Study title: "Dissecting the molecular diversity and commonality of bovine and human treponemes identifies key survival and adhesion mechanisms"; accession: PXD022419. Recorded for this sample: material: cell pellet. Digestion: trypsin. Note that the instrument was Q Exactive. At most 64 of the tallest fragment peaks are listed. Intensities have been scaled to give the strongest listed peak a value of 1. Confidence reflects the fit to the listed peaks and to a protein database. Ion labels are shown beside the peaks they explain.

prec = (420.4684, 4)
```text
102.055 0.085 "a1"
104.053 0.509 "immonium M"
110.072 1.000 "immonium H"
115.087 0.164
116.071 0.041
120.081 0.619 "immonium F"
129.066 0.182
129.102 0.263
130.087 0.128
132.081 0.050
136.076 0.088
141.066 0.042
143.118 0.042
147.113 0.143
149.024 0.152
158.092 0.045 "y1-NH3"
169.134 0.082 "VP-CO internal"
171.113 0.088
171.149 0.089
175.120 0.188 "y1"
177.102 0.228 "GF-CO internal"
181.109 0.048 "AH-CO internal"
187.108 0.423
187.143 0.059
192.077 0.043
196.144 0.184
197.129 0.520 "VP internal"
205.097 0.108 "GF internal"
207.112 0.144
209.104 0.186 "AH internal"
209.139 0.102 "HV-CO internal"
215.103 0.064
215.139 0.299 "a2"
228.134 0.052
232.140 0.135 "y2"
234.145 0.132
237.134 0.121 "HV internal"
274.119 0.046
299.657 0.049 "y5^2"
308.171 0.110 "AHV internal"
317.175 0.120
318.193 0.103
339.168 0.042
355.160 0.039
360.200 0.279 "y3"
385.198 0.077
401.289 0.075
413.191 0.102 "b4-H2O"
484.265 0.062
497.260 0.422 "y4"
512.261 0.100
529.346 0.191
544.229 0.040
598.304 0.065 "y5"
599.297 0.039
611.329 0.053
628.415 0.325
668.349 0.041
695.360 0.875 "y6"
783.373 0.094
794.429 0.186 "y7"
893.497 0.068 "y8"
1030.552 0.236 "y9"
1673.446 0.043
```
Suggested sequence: ELMGFAHVVPTHQGR (0.99)
Molecular formula: C74H115N23O20S
Mass error: +2.1 ppm
Matched intensity: 62%
Cleavages seen: 9 of 14
Protein match: Tyrosine phenol-lyase (tpl, A0A0B7GY79)